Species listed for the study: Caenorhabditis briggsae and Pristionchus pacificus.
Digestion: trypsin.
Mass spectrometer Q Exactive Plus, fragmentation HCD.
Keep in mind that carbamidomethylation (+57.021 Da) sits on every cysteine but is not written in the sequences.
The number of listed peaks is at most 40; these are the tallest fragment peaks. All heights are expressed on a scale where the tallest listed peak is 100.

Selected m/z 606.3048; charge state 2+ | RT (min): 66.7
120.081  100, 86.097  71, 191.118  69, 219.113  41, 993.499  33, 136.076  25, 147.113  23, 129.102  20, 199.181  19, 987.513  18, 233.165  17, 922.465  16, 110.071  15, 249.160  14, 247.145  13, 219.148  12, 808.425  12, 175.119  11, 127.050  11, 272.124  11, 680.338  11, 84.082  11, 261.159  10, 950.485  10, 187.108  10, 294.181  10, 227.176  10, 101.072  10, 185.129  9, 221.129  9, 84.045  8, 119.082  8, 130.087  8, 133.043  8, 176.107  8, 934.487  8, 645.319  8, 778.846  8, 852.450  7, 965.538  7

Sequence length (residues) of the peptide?
It contains 11 residues.

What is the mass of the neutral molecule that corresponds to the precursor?
Mass (neutral) 1210.595 Da, computed as (m/z − 1.00728) × 2.

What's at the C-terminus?
Lysine [K].

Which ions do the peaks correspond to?
F immonium	120.081
L/I immonium	86.097
a2	191.118
b2	219.113
y9	993.499
y1	147.113
y1-18	129.102
int. LF-28	233.165
y8	922.465
y7	808.425
K-17 immonium	84.082
int. LF	261.159
y2	294.181
y1-17	130.087

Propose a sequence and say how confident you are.
AFANNDATLFK
Match probability: 99%

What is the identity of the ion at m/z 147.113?
What appears at m/z 147.113 is y1, namely the last residue (K), charge 1+.

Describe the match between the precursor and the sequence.
Theoretical m/z = 606.3064, thus error = -2.6 ppm.